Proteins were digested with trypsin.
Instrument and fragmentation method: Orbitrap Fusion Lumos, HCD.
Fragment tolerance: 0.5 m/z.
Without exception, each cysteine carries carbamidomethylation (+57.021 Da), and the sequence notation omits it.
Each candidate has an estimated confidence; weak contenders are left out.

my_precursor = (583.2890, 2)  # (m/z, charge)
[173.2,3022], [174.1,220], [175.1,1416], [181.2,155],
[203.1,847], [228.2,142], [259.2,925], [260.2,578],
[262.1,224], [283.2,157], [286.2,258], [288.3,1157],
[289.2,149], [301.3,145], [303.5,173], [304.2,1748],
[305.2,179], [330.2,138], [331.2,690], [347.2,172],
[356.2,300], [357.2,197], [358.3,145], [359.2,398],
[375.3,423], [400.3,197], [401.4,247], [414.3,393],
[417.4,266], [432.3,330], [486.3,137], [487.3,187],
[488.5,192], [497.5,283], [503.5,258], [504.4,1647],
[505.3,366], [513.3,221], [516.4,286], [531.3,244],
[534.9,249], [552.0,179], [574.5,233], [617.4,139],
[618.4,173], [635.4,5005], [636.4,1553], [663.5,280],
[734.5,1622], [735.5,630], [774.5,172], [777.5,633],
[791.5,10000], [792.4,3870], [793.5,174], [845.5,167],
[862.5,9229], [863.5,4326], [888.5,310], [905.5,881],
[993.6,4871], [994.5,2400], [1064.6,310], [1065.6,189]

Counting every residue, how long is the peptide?
Its length is 11 residues.

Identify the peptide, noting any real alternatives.
#1 TAMAGVMSEIR - confident, 99%

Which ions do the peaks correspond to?
175.1 -> y1 +R, 288.3 -> y2 +I, 417.4 -> y3 +E, 504.4 -> y4 +S, 635.4 -> y5 +M, 734.5 -> y6 +V, 791.5 -> y7 +G, 862.5 -> y8 +A, 993.6 -> y9 +M, 497.5 -> y9(2+), 1064.6 -> y10 +A, 173.2 -> b2 +TA, 304.2 -> b3 +M, 375.3 -> b4 +A, 432.3 -> b5 +G, 531.3 -> b6 +V, 286.2 -> b3-H2O, 414.3 -> b5-H2O, 513.3 -> b6-H2O, 574.5 -> p-H2O(2+), 505.3 -> y4 iso1, 636.4 -> y5 iso1, 735.5 -> y6 iso1, 792.4 -> y7 iso1, 863.5 -> y8 iso1, 994.5 -> y9 iso1, 1065.6 -> y10 iso1

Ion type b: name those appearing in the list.
b2, b3, b4, b5 and b6.

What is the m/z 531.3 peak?
m/z 531.3 = b6; the first 6 residues (TAMAGV), charge 1+.